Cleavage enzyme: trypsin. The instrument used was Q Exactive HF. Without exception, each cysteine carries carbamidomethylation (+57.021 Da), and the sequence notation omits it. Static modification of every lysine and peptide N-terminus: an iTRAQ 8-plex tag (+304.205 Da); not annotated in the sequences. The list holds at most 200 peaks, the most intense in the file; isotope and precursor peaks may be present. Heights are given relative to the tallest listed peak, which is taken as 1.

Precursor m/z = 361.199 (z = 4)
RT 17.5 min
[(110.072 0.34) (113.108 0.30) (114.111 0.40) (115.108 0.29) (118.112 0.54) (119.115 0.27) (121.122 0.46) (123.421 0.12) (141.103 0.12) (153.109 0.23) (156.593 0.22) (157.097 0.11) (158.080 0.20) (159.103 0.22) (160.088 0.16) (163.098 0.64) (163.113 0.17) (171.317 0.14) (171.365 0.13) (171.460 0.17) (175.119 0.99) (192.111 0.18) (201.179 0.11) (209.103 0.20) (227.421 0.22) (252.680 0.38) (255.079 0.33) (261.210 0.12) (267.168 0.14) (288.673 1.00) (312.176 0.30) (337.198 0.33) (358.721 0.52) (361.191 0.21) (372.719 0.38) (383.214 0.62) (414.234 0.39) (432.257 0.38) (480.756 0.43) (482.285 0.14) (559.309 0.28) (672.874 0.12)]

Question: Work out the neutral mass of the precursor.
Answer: Multiplying (m/z − 1.00728) by 4 gives a neutral mass of 1440.767 Da.

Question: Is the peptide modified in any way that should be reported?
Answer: No, nothing to report.

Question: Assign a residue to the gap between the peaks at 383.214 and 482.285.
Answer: They sit 99.071 apart, and that matches valine (V) (residue mass 99.068).

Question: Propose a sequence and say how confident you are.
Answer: RDPATDVAHR
Estimated confidence: very strong

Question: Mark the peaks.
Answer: immonium H (110.072), reporter ion (113.108), reporter ion (114.111), reporter ion (115.108), reporter ion (118.112), reporter ion (119.115), reporter ion (121.122), y2(2+) (156.593), y1 (175.119), y3(2+) (192.111), internal-AH (209.103), b2(2+) (288.673), y2 (312.176), b3(2+) (337.198), b4(2+) (372.719), y3 (383.214), b5-18(2+) (414.234), b6(2+) (480.756), y4 (482.285), b2-17 (559.309)